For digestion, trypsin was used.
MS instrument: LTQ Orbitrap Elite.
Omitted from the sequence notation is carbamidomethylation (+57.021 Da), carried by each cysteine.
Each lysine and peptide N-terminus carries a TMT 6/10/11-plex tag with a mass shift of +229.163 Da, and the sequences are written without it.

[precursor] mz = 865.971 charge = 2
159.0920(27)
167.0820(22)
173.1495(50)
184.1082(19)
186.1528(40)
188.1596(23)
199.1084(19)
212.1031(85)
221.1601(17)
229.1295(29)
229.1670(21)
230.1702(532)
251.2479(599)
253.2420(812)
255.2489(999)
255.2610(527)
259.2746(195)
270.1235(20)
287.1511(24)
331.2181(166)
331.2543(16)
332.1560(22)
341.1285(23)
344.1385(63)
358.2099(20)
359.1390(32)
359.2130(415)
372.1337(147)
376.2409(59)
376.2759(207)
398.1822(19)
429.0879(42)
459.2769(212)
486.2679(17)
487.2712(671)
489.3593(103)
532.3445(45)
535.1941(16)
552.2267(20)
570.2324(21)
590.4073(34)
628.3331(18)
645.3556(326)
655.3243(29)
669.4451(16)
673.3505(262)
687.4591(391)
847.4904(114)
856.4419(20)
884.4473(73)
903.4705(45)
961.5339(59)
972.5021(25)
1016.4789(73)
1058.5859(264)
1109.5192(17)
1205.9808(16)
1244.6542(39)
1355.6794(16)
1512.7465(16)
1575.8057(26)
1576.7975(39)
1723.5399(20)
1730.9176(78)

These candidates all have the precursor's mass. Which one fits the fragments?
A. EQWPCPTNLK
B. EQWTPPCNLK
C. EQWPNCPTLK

C, peptide EQWPNCPTLK. Matched b and y fragment ions: 9 for A, 8 for B and 12 for C.

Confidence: 0.99
Ions assigned:
y1 376.2759
y2 489.3593
y3 590.4073
y4 687.4591
y5 847.4904
y6 961.5339
y7 1058.5859
y8 1244.6542
b1 359.2130
b2 487.2712
b3 673.3505
b5 884.4473
y4-H2O 669.4451
a1 331.2181
a2 459.2769
a3 645.3556
int(PN-CO) 184.1082
int(PT) 199.1084
int(PN) 212.1031
int(CPT-H2O) 341.1285
int(CPT) 359.1390
int(PNC) 372.1337
int(WPN) 398.1822
int(PNCPT) 570.2324
imm W 159.0920
intact tag 230.1702